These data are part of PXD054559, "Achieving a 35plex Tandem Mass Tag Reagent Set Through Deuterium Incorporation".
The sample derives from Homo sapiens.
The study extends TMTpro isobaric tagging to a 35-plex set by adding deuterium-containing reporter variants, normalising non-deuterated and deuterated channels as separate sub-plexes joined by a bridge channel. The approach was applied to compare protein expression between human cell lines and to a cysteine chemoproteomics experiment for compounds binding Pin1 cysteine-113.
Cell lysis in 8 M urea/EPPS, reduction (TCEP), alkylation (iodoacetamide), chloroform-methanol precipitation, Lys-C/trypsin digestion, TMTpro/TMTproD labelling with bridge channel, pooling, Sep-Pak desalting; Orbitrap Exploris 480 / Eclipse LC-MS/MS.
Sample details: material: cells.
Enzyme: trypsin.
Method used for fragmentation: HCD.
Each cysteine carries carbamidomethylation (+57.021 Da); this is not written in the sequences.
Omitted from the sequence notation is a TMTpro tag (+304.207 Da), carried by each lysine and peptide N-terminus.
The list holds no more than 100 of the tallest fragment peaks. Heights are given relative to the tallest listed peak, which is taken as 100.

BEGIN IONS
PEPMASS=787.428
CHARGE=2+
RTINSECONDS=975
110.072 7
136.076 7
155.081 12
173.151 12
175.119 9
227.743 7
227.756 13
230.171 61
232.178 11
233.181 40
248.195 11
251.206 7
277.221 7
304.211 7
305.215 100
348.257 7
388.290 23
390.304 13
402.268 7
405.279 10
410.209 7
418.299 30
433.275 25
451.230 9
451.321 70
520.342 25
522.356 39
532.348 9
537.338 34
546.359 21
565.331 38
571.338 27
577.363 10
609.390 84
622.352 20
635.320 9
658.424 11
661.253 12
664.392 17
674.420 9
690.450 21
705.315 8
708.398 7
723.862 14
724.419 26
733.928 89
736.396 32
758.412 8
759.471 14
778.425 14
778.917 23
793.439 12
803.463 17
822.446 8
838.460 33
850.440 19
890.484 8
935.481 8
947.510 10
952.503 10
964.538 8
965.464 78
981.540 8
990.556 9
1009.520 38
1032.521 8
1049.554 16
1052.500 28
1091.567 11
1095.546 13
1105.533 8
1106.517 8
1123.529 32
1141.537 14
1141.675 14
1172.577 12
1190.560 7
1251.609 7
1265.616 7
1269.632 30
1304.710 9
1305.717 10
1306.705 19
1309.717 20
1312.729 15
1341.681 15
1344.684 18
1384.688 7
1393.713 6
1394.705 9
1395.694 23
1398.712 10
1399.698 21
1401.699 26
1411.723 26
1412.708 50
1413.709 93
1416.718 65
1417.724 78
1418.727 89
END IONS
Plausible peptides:
1. PYGNNDSAK | high, 99%
Mods: only the fixed ones; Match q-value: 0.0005; Organism: Homo sapiens; Stretches of unproven order: none
Ions assigned:
- 451.321: y1
- 522.356: y2
- 609.390: y3
- 724.419: y4
- 838.460: y5
- 952.503: y6
- 1009.520: y7
- 1172.577: y8
- 402.268: b1
- 565.331: b2
- 622.352: b3
- 736.396: b4
- 850.440: b5
- 965.464: b6
- 1052.500: b7
- 1123.529: b8
- 935.481: y6-NH3
- 1105.533: b8-H2O
- 1106.517: b8-NH3
- 537.338: a2
- 708.398: a4
- 822.446: a5
- 1095.546: a8
- 778.425: precursor-H2O²⁺
- 778.917: precursor-NH3²⁺
- 136.076: immonium Y
- 305.215: cleaved tag